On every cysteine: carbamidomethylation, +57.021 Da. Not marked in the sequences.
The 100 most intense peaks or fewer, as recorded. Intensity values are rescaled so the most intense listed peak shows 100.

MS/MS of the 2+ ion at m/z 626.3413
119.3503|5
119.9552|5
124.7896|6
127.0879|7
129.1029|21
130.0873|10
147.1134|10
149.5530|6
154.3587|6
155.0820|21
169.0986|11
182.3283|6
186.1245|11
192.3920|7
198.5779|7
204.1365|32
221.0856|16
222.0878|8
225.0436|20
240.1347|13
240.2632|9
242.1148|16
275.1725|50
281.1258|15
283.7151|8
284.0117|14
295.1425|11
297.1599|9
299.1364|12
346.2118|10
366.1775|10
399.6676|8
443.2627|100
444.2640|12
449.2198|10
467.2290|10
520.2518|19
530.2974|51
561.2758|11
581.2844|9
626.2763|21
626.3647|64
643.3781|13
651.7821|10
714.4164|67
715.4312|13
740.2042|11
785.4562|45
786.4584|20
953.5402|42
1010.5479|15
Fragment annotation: 147.1134 -> y1; 204.1365 -> y2; 275.1725 -> y3; 346.2118 -> y4; 443.2627 -> y5; 530.2974 -> y6; 643.3781 -> y7; 714.4164 -> y8; 785.4562 -> y9; 953.5402 -> y11; 155.0820 -> b2; 242.1148 -> b3; 299.1364 -> b4; 467.2290 -> b6; 129.1029 -> y1-H2O; 130.0873 -> y1-NH3; 186.1245 -> y2-H2O; 281.1258 -> b4-H2O; 449.2198 -> b6-H2O; 520.2518 -> b7-H2O; 127.0879 -> a2; 169.0986 -> internal PA; 240.1347 -> internal PAA; 444.2640 -> y5 iso1; 786.4584 -> y9 iso1
Proposed sequence: PGSGPAAALSPAAGK 99%
Modifications: none; Chemical formula: C54H90N16O18; Calculated mass: 1250.6619 Da; Explained intensity: 67%; Bonds covered: 12 of 14; Organism: Homo sapiens

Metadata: Organism of origin: Homo sapiens. Fragmentation was done with HCD.